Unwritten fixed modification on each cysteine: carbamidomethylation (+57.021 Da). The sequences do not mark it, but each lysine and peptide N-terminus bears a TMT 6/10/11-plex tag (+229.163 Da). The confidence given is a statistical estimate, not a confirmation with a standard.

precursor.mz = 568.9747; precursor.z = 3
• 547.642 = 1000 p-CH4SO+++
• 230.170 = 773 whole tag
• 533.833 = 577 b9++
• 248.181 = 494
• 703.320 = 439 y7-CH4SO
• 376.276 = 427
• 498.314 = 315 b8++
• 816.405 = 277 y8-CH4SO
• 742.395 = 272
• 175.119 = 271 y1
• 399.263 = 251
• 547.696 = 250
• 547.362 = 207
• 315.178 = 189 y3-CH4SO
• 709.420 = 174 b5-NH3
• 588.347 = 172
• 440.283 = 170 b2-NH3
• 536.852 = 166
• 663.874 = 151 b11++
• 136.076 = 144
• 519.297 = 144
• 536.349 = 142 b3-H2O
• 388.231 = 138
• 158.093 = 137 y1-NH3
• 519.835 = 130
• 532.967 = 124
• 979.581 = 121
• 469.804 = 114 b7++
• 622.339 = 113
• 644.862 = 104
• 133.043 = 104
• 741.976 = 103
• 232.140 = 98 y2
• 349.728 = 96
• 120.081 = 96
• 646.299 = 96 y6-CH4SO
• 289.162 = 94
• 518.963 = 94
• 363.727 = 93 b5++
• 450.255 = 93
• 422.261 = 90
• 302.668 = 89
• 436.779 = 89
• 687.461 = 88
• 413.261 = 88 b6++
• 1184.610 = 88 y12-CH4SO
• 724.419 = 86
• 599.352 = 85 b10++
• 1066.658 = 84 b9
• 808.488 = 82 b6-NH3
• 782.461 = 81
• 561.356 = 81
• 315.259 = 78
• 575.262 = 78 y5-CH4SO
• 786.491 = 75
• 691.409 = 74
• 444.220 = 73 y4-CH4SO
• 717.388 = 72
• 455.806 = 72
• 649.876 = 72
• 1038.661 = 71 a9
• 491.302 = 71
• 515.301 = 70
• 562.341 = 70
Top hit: ARPATVLGAMEM[Oxidation]GR (0.98)
Mods: oxidation on M12
Elemental formula: C68[13C]4H126N21[15N]O21S2
Theoretical neutral mass: 1703.9014 Da
Share of listed intensity explained: 52%
Cleavages seen: 9 of 13
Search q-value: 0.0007
Neutral mass: 1703.902 Da
Order not shown by the fragments: A1-T5

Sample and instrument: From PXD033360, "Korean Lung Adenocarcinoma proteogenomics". The sample derives from Homo sapiens. Experimental condition: material: lung tissue; clinical group: never-smoker lung adenocarcinoma without EGFR or ALK alteration; extract: tryptic peptides, high-pH reversed-phase fraction, global proteome; fraction: 20. Digested with trypsin. MS/MS on Q Exactive, fragmentation by HCD.